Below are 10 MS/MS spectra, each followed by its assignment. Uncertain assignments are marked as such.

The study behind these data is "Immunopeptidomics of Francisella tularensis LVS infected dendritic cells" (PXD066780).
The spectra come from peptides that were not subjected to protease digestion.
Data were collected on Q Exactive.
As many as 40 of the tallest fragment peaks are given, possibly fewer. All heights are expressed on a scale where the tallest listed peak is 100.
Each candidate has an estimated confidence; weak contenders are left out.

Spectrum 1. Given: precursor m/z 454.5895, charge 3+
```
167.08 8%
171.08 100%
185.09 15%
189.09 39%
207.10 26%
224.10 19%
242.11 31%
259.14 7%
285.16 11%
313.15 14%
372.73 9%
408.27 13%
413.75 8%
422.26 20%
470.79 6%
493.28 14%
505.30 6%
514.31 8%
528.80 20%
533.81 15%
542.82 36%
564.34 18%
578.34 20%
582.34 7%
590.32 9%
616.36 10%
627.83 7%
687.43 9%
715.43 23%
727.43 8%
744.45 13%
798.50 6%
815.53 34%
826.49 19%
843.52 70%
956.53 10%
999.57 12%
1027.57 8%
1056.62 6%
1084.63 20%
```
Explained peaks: 207.10 is y2+ +ST | 744.45 is b7+ | 372.73 is b7++ | 843.52 is b8+ +V | 422.26 is b8++ | 470.79 is b9++ +P | 514.31 is b10++ +S | 1084.63 is b11+ +G | 542.82 is b11++ | 578.34 is b12++ +A | 189.09 is y2-H2O+ | 727.43 is b7-NH3+ | 826.49 is b8-NH3+ | 413.75 is b8-NH3++ | 505.30 is b10-H2O++ | 533.81 is b11-H2O++ | 815.53 is a8+ | 167.08 is internal-PS-H2O | 185.09 is internal-PS | 224.10 is internal-PSG-H2O | 242.11 is internal-PSG | 313.15 is internal-PSGA
Peptide: KGLFRAAVPSGAST, probability 90%
Calculated monoisotopic mass: 1360.7463 Da; Mass error: +0.3 ppm; Neutral mass: 1360.747 Da

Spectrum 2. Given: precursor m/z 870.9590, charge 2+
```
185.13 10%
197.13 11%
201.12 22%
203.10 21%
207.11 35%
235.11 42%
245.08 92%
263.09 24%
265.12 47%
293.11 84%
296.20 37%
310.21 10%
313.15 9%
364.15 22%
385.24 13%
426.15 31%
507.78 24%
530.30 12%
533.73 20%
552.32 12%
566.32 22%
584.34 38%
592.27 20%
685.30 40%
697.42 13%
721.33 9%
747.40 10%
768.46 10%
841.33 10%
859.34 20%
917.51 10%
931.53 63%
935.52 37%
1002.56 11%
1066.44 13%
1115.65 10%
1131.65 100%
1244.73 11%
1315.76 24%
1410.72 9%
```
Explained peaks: 263.09 is y2+ +ED | 426.15 is y3+ +Y | 201.12 is b2+ +VT | 385.24 is b4+ +IA | 935.52 is b9+ | 1131.65 is b11+ +PV | 566.32 is b11++ | 1244.73 is b12+ +I | 1315.76 is b13+ +A | 245.08 is y2-H2O+ | 592.27 is y5-H2O+ | 296.20 is b3-H2O+ | 530.30 is b5-H2O+ | 917.51 is b9-H2O+ | 507.78 is b10-H2O++ | 185.13 is internal-IA | 197.13 is internal-PV | 203.10 is internal-TT | 207.11 is internal-AY-CO | 235.11 is internal-AY | 265.12 is internal-YE-CO | 293.11 is internal-YE | 310.21 is internal-PVI | 364.15 is internal-AYE
Peptide: VTIAYKGTTPVIAYED, probability 90%
Calculated monoisotopic mass: 1739.8982 Da; Mass error: +3.0 ppm; Neutral mass: 1739.903 Da

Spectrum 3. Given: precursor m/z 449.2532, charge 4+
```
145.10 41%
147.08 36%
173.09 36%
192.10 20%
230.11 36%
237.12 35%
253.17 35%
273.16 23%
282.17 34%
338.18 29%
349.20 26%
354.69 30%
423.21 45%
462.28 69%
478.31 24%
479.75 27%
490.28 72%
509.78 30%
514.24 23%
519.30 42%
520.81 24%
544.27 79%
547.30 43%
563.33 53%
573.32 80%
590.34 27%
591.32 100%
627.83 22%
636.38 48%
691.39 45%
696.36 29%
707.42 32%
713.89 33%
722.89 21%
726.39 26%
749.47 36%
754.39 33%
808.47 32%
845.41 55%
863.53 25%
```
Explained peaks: 520.81 is y10++ | 490.28 is b4+ | 591.32 is b5+ +T | 754.39 is b6+ +Y | 253.17 is b2-NH3+ | 573.32 is b5-H2O+ | 722.89 is b13-H2O++ | 462.28 is a4+ | 563.33 is a5+ | 726.39 is a6+ | 230.11 is internal-ASA | 478.31 is internal-IKHV
Peptide: LRGYTYTASAIKHVIT, probability 60%
Neutral mass: 1792.984 Da

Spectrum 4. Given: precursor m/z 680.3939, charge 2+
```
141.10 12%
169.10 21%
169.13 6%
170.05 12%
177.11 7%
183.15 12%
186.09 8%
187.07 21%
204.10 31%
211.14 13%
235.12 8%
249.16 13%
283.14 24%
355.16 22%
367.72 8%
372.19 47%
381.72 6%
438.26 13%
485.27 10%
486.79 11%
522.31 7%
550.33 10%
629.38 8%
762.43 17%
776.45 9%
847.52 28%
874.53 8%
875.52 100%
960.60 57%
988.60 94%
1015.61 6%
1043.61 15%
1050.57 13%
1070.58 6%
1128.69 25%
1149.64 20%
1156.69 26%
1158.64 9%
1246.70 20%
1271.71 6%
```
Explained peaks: 204.10 is y2+ +NA | 372.19 is y4+ +PA | 485.27 is y5+ +L | 1050.57 is y9+ | 1149.64 is y10+ +V | 1246.70 is y11+ +P | 211.14 is b2+ +IP | 629.38 is b5+ +VYR | 776.45 is b6+ +F | 875.52 is b7+ +V | 438.26 is b7++ | 988.60 is b8+ +L | 1156.69 is b10+ +PA | 186.09 is y2-H2O+ | 187.07 is y2-NH3+ | 355.16 is y4-NH3+ | 183.15 is a2+ | 847.52 is a7+ | 960.60 is a8+ | 1128.69 is a10+ | 141.10 is internal-PA-CO | 169.10 is internal-PA | 283.14 is internal-PAN | 762.43 is internal-PVYRFV
Peptide: IPVYRFVLPANA, probability 99%
Calculated monoisotopic mass: 1358.7711 Da; Mass error: +1.6 ppm; Neutral mass: 1358.773 Da

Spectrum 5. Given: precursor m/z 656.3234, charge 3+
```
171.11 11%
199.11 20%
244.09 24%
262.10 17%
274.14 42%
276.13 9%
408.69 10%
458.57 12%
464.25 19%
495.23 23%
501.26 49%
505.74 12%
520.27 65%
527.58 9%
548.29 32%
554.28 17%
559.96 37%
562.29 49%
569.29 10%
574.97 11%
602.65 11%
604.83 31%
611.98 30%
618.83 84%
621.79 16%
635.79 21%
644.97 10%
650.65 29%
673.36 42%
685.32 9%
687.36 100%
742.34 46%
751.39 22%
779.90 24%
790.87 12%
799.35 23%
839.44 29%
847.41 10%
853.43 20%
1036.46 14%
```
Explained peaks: 274.14 is y3+ +PTG | 1036.46 is b9+ | 635.79 is b11++ +PH | 685.32 is b12++ +V | 742.34 is b13++ +N | 790.87 is b14++ +P | 847.41 is b15++ +L | 650.65 is prec-NH3+++
Peptide: DGNHTLFHNPHVNPLPTG, probability 90%
Calculated monoisotopic mass: 1965.9446 Da; Mass error: +1.9 ppm; Neutral mass: 1965.948 Da

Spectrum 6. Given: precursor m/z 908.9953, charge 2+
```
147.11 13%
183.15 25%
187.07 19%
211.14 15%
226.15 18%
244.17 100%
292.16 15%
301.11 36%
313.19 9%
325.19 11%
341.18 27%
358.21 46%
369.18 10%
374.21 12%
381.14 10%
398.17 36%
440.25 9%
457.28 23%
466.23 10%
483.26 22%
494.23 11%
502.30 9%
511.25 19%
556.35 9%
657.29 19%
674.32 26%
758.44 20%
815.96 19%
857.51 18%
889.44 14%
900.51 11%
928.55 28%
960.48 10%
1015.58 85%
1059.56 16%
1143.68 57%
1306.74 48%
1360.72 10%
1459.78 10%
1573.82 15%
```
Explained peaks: 147.11 is y1+ +K | 244.17 is y2+ +P | 358.21 is y3+ +N | 457.28 is y4+ +V | 556.35 is y5+ +V | 758.44 is y7+ +TT | 857.51 is y8+ +V | 928.55 is y9+ +A | 1015.58 is y10+ +S | 1143.68 is y11+ +K | 1306.74 is y12+ +Y | 815.96 is y15++ +NPI | 187.07 is b2+ +GE | 301.11 is b3+ +N | 398.17 is b4+ +P | 511.25 is b5+ +I | 674.32 is b6+ +Y | 889.44 is b8+ +KS | 960.48 is b9+ +A | 1059.56 is b10+ +V | 1360.72 is b13+ +TTV | 1459.78 is b14+ +V | 1573.82 is b15+ +N | 226.15 is y2-H2O+ | 341.18 is y3-NH3+ | 440.25 is y4-NH3+ | 381.14 is b4-NH3+ | 494.23 is b5-NH3+ | 657.29 is b6-NH3+ | 483.26 is a5+ | 183.15 is internal-PI-CO | 211.14 is internal-PI | 292.16 is internal-YK | 313.19 is internal-VVN | 325.19 is internal-NPI | 374.21 is internal-PIY | 502.30 is internal-PIYK
Peptide: GENPIYKSAVTTVVNPK, probability 99%
Calculated monoisotopic mass: 1815.9731 Da; Mass error: +1.6 ppm; Neutral mass: 1815.976 Da

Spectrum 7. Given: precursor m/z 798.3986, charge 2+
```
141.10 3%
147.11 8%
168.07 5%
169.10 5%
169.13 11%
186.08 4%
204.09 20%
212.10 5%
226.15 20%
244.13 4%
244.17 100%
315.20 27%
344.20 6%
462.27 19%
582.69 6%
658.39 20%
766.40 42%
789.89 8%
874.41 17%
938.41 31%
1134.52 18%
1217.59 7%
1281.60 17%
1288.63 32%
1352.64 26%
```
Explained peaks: 147.11 is y1+ +K | 244.17 is y2+ +P | 315.20 is y3+ +A | 462.27 is y4+ +F | 658.39 is y6+ +PV | 244.13 is b2+ +KD | 938.41 is b8+ | 1134.52 is b10+ +PV | 1281.60 is b11+ +F | 1352.64 is b12+ +A | 226.15 is y2-H2O+ | 874.41 is b8-CH4SO+ | 1217.59 is b11-CH4SO+ | 1288.63 is b12-CH4SO+ | 766.40 is prec-CH4SO++ | 789.89 is prec-NH3++ | 141.10 is internal-AP-CO | 169.10 is internal-AP | 344.20 is internal-PVF
Peptide: KDGYQM(+15.99)AQPVFAPK, probability 90%
Calculated monoisotopic mass: 1594.7814 Da; Mass error: +0.8 ppm; Neutral mass: 1594.783 Da

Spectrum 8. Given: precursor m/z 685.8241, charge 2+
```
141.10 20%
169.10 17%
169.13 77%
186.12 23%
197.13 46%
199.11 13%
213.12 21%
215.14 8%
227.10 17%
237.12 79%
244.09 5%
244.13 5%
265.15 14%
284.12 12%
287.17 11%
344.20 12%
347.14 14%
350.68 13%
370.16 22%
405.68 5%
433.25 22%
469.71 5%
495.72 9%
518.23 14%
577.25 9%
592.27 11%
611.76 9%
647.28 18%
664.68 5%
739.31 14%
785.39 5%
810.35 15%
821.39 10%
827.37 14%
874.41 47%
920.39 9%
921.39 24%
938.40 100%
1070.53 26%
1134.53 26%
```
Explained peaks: 237.12 is y2+ +FA | 433.25 is y4+ +PV | 244.13 is b2+ +KD | 592.27 is b5+ +GYQ | 739.31 is b6+ +M(+15.99) | 370.16 is b6++ | 810.35 is b7+ +A | 405.68 is b7++ | 938.40 is b8+ +Q | 469.71 is b8++ | 518.23 is b9++ +P | 1134.53 is b10+ +V | 227.10 is b2-NH3+ | 284.12 is b3-NH3+ | 874.41 is b8-CH4SO+ | 920.39 is b8-H2O+ | 1070.53 is b10-CH4SO+ | 169.13 is internal-PV-CO | 197.13 is internal-PV | 344.20 is internal-PVF | 347.14 is internal-QM(+15.99)A
Peptide: KDGYQM(+15.99)AQPVFA, probability 99%
Calculated monoisotopic mass: 1369.6336 Da; Mass error: +0.0 ppm; Neutral mass: 1369.634 Da

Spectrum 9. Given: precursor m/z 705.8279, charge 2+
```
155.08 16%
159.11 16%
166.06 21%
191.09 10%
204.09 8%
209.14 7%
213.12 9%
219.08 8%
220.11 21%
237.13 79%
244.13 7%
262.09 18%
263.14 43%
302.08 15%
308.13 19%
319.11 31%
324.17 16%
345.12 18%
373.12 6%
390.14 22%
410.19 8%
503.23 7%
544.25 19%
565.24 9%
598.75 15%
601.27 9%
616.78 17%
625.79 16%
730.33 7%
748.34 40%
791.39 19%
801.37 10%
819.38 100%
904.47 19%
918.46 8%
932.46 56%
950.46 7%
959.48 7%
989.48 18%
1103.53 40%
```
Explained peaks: 308.13 is y3+ +M(+15.99)AA | 237.13 is b2+ +VH | 324.17 is b3+ +S | 544.25 is b5+ +GY | 601.27 is b6+ +G | 748.34 is b7+ +F | 819.38 is b8+ +A | 410.19 is b8++ | 932.46 is b9+ +I | 989.48 is b10+ +G | 1103.53 is b11+ +N | 625.79 is b12++ +M(+15.99) | 244.13 is y3-CH4SO+ | 730.33 is b7-H2O+ | 801.37 is b8-H2O+ | 616.78 is b12-H2O++ | 209.14 is a2+ | 791.39 is a8+ | 904.47 is a9+ | 191.09 is internal-M(+15.99)A-CO | 219.08 is internal-M(+15.99)A | 262.09 is internal-NM(+15.99) | 319.11 is internal-GNM(+15.99) | 390.14 is internal-GNM(+15.99)A
Peptide: VHSGYGFAIGNM(+15.99)AA, probability 99%
Calculated monoisotopic mass: 1409.6398 Da; Mass error: +1.0 ppm; Neutral mass: 1409.641 Da

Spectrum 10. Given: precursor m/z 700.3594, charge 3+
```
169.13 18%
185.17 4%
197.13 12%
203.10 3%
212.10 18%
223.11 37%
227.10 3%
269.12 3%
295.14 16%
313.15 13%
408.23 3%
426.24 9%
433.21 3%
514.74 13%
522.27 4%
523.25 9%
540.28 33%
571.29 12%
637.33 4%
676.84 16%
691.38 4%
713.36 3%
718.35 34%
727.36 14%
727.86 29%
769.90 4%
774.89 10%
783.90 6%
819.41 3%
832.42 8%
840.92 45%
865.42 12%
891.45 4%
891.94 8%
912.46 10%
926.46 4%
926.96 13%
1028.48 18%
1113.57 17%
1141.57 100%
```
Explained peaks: 223.11 is y2+ +FG | 865.42 is b7+ | 433.21 is b7++ | 1028.48 is b8+ +Y | 514.74 is b8++ | 1141.57 is b9+ +I | 571.29 is b9++ | 676.84 is b11++ +PN | 727.36 is b12++ +T | 783.90 is b13++ +L | 840.92 is b14++ +N | 718.35 is b12-H2O++ | 774.89 is b13-H2O++ | 185.17 is a2+ | 1113.57 is a9+ | 169.13 is internal-PV-CO | 197.13 is internal-PV | 212.10 is internal-PN | 295.14 is internal-PNT-H2O | 313.15 is internal-PNT | 426.24 is internal-IPNT | 540.28 is internal-PNTLN | 637.33 is internal-PNTLNP
Peptide: VIEDRDHYIPNTLNPVFG, probability 90%
Calculated monoisotopic mass: 2098.0484 Da; Mass error: +3.8 ppm; Neutral mass: 2098.056 Da